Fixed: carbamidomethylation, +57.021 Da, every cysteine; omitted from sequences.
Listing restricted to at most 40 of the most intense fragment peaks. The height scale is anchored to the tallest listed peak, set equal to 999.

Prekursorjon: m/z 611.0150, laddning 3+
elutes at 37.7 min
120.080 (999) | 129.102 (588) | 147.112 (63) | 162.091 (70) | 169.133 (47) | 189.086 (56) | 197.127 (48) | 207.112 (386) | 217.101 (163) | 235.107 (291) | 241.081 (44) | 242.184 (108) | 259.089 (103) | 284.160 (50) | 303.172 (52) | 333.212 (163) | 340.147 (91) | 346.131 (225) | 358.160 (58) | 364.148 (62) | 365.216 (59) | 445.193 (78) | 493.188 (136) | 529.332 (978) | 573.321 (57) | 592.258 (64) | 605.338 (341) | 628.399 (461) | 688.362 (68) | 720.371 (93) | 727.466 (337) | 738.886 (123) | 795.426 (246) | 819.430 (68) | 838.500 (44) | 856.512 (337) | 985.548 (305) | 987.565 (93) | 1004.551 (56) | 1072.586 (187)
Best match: LKLTLEEGKVDPVAYR 0.90
Formula: C83H139N21O25 | Share of listed intensity explained: 16% | Cleavages seen: 8 of 15 | Taxon: Caenorhabditis elegans | Observed mass: 1830.023 Da
Ions assigned: 605.338 y5, 303.172 y5++, 720.371 y6 +D, 819.430 y7 +V, 1004.551 y9 +GK, 688.362 y12++ +LEE, 738.886 y13++ +T, 795.426 y14++ +L, 573.321 y15+++ +K, 242.184 b2 +LK, 169.133 b3-H2O++

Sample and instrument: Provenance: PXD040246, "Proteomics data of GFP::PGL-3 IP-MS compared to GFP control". Organism: Caenorhabditis elegans. Recorded for this sample: material: embryos; treatment: heat stress (26 °C); extract: GFP-Trap immunoprecipitation. Peptides were produced with trypsin as the protease. Which instrument and fragmentation? Orbitrap Exploris 480 and HCD.